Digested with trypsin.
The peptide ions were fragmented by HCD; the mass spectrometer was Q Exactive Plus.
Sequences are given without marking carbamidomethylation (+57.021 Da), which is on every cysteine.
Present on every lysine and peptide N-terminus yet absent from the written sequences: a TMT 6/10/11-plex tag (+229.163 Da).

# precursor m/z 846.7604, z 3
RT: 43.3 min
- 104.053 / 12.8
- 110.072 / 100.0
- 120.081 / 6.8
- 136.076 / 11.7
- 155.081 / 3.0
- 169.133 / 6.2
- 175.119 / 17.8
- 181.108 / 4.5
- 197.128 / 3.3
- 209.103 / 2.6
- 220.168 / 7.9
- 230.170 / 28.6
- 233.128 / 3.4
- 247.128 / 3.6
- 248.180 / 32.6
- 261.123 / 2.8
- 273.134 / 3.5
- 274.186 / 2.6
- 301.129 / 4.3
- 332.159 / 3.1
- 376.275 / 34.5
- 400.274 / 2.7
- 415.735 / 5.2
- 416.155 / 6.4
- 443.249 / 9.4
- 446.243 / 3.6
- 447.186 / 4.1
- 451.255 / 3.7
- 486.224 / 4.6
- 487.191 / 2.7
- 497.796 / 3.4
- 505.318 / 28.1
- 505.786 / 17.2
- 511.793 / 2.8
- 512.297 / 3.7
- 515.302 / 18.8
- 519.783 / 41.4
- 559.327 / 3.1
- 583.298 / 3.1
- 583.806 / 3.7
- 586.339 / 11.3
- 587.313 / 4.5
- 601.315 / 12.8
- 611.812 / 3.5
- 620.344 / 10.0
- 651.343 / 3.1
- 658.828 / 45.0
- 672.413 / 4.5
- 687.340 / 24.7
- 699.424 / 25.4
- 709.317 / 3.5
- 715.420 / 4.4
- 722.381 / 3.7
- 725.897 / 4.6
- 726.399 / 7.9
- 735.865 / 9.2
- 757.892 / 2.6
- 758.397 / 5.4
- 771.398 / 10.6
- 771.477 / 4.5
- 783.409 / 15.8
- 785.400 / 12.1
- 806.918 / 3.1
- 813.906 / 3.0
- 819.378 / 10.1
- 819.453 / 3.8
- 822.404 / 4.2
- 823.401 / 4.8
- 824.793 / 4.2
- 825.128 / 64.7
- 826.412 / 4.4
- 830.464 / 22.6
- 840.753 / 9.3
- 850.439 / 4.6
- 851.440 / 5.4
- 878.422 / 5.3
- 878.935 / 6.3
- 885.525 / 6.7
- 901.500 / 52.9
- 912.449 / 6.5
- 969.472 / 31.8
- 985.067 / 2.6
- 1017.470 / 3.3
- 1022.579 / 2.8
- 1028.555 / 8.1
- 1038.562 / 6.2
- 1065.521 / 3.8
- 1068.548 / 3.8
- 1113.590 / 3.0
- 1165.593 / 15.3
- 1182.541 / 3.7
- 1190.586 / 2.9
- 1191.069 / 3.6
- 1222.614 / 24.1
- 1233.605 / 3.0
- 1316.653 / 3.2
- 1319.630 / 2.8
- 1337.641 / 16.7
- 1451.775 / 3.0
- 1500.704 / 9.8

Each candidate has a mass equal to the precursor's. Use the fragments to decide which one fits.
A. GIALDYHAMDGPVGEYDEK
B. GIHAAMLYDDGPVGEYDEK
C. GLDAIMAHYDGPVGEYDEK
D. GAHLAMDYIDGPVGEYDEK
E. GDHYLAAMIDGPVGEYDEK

C, that is, GLDAIMAHYDGPVGEYDEK.

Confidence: 0.99
Fragment ions: 104.05 imm(M); 110.07 imm(H); 136.08 imm(Y); 155.08 internal GP; 169.13 internal PV-CO; 181.11 internal AH-CO; 197.13 internal PV; 209.10 internal AH; 230.17 tag ion; 273.13 internal HY-CO; 301.13 internal HY; 376.28 y(1); 400.27 b(2); 416.16 internal HYD; 487.19 internal AHYD; 505.32 y(2); 515.30 b(3); 519.78 b(8)++; 583.30 y(8)++; 586.34 b(4); 601.32 b(9)++; 611.81 y(9)++; 620.34 y(3); 658.83 b(10)++; 687.34 b(11)++; 699.42 b(5); 735.87 b(12)++; 783.41 y(4); 785.40 b(13)++; 813.91 b(14)++; 819.38 y(12)++; 830.46 b(6); 840.75 p-H2O+++; 901.50 b(7); 912.45 y(5); 969.47 y(6); 1017.47 b(17)++; 1038.56 b(8); 1068.55 y(7); 1165.59 y(8); 1222.61 y(9); 1316.65 b(10); 1319.63 y(10)-H2O; 1337.64 y(10); 1500.70 y(11)